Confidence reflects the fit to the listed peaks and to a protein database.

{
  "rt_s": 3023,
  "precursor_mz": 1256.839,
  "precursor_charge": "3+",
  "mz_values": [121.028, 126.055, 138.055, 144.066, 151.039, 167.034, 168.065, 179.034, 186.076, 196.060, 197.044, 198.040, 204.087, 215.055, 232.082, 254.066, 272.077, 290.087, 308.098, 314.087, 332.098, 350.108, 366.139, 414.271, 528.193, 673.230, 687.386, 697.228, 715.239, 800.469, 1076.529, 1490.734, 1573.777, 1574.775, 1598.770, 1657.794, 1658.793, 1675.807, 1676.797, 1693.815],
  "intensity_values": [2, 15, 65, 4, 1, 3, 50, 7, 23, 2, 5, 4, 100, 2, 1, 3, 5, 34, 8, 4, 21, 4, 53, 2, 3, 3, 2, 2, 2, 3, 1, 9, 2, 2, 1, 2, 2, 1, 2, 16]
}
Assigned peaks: 414.271 = y4 | 687.386 = y6 +C[Carbamidomethyl]I | 800.469 = y7 +L | 138.055 = HexNAc fragment oxonium | 144.066 = HexNAc fragment oxonium | 168.065 = HexNAc-2H2O oxonium | 186.076 = HexNAc-H2O oxonium | 204.087 = HexNAc oxonium | 290.087 = NeuGc-H2O oxonium | 308.098 = NeuGc oxonium | 366.139 = HexHexNAc oxonium | 528.193 = Hex2HexNAc oxonium | 1490.734 = Y0 | 1693.815 = Y1
Top candidate: N[Glycan:HexNAc5Hex4NeuGc2]STLC[Carbamidomethyl]DLC[Carbamidomethyl]IGPLK (probable)
Calculated monoisotopic mass: 3767.5157 Da
Intensity explained: 79%
Bonds covered: 3 of 12
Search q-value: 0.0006

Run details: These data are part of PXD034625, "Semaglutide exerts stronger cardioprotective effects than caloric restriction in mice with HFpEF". Sampled organism(s): Mus musculus. Conditions of this sample: material: blood plasma. The peptides result from digestion with trypsin. For these spectra the fragmentation method was HCD.